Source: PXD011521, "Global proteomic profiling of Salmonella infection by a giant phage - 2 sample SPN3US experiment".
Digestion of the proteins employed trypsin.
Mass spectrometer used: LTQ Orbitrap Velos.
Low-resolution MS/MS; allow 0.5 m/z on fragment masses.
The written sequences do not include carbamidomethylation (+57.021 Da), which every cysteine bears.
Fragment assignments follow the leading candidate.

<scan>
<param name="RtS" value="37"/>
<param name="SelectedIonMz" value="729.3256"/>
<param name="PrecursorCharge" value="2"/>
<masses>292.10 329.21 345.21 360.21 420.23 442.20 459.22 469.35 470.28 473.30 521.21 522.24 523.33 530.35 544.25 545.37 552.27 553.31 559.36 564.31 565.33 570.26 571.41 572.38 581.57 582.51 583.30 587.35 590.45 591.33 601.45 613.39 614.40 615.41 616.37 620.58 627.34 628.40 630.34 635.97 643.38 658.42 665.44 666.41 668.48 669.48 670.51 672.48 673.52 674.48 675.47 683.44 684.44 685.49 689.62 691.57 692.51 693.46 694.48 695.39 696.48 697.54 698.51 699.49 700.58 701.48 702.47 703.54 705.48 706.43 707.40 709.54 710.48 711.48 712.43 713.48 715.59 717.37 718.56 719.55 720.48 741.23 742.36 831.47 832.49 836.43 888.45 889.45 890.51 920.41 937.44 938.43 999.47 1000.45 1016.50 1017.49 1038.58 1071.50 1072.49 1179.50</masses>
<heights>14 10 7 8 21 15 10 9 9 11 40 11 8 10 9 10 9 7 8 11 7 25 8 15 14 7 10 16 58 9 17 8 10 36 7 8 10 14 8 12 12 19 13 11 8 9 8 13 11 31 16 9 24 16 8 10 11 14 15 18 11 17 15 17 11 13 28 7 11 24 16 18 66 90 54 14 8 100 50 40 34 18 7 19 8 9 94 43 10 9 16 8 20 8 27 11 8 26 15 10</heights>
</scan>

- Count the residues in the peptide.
  Number of residues: 13.

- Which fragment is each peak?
  y4 = 420.23; y5 = 521.21; y7 = 717.37; y8 = 831.47; y9 = 888.45; y10 = 1016.50; y11++ = 590.45; b3 = 442.20; b4 = 570.26; b5 = 627.34; b6 = 741.23; b8 = 937.44; y3-H2O = 345.21; y10-NH3 = 999.47; b4-H2O = 552.27; b8-NH3 = 920.41; y11 or b11-NH3 = 1179.50; y5 M+1 = 522.24; b4 M+1 = 571.41; y7 M+1 = 718.56; b6 M+1 = 742.36; y8 M+1 = 832.49; y9 M+1 = 889.45; b8 M+1 = 938.43; y10-NH3 M+1 = 1000.45; y10 M+1 = 1017.49

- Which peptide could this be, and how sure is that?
  YDYQGNPVTGTDK
Estimated confidence: confident, 99%

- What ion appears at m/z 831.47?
  The ion at m/z 831.47 is y8, corresponding to the last 8 residues (NPVTGTDK), charge 1+.

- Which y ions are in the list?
  y4, y5, y7, y8, y9, y10 and y11.

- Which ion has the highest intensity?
  m/z 717.37: y7, the last 7 residues (PVTGTDK), charge 1+.

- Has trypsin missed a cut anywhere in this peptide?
  Zero missed sites.